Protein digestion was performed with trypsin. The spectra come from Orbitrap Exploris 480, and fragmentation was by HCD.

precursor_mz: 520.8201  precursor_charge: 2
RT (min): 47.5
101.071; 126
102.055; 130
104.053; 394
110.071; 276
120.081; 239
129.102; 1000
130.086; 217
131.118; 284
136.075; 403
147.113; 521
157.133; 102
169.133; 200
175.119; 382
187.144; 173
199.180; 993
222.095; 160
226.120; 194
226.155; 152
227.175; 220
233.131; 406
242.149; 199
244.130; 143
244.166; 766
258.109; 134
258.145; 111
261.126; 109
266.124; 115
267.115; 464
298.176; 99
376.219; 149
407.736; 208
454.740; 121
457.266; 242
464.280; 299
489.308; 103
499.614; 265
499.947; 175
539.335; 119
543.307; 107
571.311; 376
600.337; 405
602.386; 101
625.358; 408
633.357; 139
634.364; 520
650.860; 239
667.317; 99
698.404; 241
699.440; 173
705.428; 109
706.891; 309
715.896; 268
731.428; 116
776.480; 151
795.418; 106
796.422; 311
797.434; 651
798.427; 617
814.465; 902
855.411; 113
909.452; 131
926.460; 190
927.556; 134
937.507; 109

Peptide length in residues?
It contains 9 residues.

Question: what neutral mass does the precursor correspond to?
The neutral mass is 1039.626 Da, from (m/z − 1.00728) × 2.

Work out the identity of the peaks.
- y1 +K, 147.11
- y2 +P, 244.17
- y6, 699.44
- y7 +D, 814.47
- y7^2, 407.74
- y8 +I, 927.56
- y8^2, 464.28
- b2 +LI, 227.18
- b6, 698.40
- y1-H2O, 129.10
- y1-NH3, 130.09
- y2-H2O, 226.16
- y7-NH3, 797.43
- a2, 199.18
- E immonium, 102.06

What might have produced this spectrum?
1. LIDKVEVPK [confident]